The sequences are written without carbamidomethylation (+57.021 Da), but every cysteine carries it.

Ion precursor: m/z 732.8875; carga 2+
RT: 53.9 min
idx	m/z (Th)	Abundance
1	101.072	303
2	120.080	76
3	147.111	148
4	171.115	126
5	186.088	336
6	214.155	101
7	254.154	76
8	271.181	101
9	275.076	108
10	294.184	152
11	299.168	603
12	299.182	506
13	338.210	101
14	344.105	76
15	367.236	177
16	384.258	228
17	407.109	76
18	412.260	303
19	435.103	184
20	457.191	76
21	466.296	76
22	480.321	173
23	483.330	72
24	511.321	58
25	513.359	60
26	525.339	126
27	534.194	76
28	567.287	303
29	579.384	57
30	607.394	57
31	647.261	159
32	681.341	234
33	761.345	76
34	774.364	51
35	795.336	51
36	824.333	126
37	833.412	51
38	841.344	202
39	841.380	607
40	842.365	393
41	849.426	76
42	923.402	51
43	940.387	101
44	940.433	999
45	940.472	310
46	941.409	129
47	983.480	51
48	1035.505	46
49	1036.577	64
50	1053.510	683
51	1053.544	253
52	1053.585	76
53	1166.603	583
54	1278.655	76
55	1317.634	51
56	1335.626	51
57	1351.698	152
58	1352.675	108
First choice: IGQLLVCNCIFK [99%]
Molecular formula: C65H109N17O17S2
Calculated monoisotopic mass: 1463.7629 Da
Precursor error: -1.7 ppm
Share of listed intensity explained: 58%
Bond coverage: 10 of 11
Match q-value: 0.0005
Measured neutral mass: 1463.760 Da
Stretches of unproven order: C9-I10
Peak labels: imm(Q) (101.07), imm(F) (120.08), y1+ (147.11), b2+ (171.12), int(GQ) (186.09), a3+ (271.18), y2+ (294.18), b3+ (299.17), a4+ (384.26), b4+ (412.26), b5+ (525.34), y4+ (567.29), y5+ (681.34), y6-NH3+ (824.33), y6+ (841.38), y7-NH3+ (923.40), y7+ (940.43), y8+ (1053.51), y9+ (1166.60), y11+ (1351.70)

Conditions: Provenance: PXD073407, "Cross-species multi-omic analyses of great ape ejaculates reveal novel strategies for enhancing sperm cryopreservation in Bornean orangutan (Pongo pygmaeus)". Species in the dataset: Pan troglodytes and Pongo pygmaeus. Ejaculates were centrifuged to separate seminal plasma from PBS-washed sperm. Proteins were run on 10% SDS-PAGE and each lane cut into 4 slices, then reduced, alkylated and digested with Lys-C/trypsin. Peptides were desalted and analysed by LC-MS/MS on an Orbitrap Fusion and searched against human SwissProt with Mascot. Recorded for this sample: material: sperm cells. Proteins were cut into peptides with trypsin. Measurements were performed with Orbitrap Fusion as the instrument.